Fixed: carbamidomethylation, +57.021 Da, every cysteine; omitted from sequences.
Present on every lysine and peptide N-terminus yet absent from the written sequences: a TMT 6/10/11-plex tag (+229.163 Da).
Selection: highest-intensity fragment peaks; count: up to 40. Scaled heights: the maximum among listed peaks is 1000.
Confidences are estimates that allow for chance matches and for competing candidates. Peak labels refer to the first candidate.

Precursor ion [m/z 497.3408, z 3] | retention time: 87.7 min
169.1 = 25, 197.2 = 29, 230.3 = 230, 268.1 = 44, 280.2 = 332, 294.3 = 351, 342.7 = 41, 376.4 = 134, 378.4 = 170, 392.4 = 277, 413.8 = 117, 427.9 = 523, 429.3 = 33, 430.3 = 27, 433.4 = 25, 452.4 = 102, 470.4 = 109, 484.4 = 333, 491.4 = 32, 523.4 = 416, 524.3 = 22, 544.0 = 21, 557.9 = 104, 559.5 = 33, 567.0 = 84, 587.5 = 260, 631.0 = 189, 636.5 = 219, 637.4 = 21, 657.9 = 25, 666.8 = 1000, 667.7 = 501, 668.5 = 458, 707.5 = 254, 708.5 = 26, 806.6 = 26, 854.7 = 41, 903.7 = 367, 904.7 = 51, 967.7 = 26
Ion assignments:
376.4: y(1) +K
523.4: y(2) +F
636.5: y(3) +I
707.5: y(4) +A
806.6: y(5) +V
903.7: y(6) +P
452.4: y(6)^2+
587.5: b(1) +K
294.3: b(1)^2+
392.4: b(3)^2+ +PV
854.7: b(4) +A
427.9: b(4)^2+
967.7: b(5) +I
484.4: b(5)^2+
557.9: b(6)^2+ +F
559.5: a(1)
491.4: p-H2O^3+
524.3: y(2) 13C
637.4: y(3) 13C
708.5: y(4) 13C
904.7: y(6) 13C
ID: KPVAIFK
Confidence: confident, 99%
Other candidates: none found
Formula: C64[13C]12H127N12[15N]3O14
Share of listed intensity explained: 51%
Cleavages seen: 6 of 6
Protein match: ATP-dependent DNA helicase Q5 (RECQL5, O94762)
Location: 211-217
Measured neutral mass: 1489.001 Da

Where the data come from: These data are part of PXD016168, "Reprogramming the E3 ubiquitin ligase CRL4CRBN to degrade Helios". Sampled organism(s): Homo sapiens. Experimental condition: run type: fraction series; strain: Jurkat; material: cells; health: T-cell acute lymphoblastic leukemia cell line; time: 4 hours; tmt channels: vehicle (DMSO) x3, ALV1 1 µM, ALV2 1 µM; fraction: 8. Proteolysis was carried out with trypsin. Fragmentation by CID; spectra measured on Orbitrap Fusion Lumos. The fragment scans are low resolution (about ±0.5 m/z).